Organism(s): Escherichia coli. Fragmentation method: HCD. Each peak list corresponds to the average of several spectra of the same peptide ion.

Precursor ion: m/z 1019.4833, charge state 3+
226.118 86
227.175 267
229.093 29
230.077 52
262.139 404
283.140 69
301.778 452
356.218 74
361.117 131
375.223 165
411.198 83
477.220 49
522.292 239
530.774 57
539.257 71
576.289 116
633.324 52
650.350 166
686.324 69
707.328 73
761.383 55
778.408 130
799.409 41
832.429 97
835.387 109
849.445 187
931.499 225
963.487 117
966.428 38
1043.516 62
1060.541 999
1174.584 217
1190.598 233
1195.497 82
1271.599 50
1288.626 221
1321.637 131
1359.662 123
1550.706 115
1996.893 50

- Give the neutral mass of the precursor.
  3055.428 Da, from (m/z − 1.00728) × 3.

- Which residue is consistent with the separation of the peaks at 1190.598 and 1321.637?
  The separation is 131.039, consistent with methionine (M) at residue mass 131.040.

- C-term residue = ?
  Residue: lysine (K).

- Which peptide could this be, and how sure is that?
  #1 LLEPQHNVMQMGGDFANNPNAQQFIDK [99%]

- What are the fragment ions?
  226.12  internal-PQ
227.18  b2
229.09  internal-NN
230.08  internal-GGD
262.14  y2
283.14  internal-PNA
356.22  b3
361.12  internal-MGGD
375.22  y3
411.20  internal-PNAQ
477.22  internal-PQHN
522.29  y4
530.77  y9^2
539.26  internal-PNAQQ
576.29  internal-PQHNV
633.32  y5-NH3
650.35  y5
686.32  internal-PNAQQF
707.33  internal-PQHNVM
761.38  y6-NH3
778.41  y6
832.43  b7
849.45  y7
931.50  b8
963.49  y8
1043.52  y9-NH3
1060.54  y9
1174.58  y10
1190.60  b10
1271.60  y11-NH3
1288.63  y11
1321.64  b11
1359.66  y12
1550.71  b14
1996.89  b18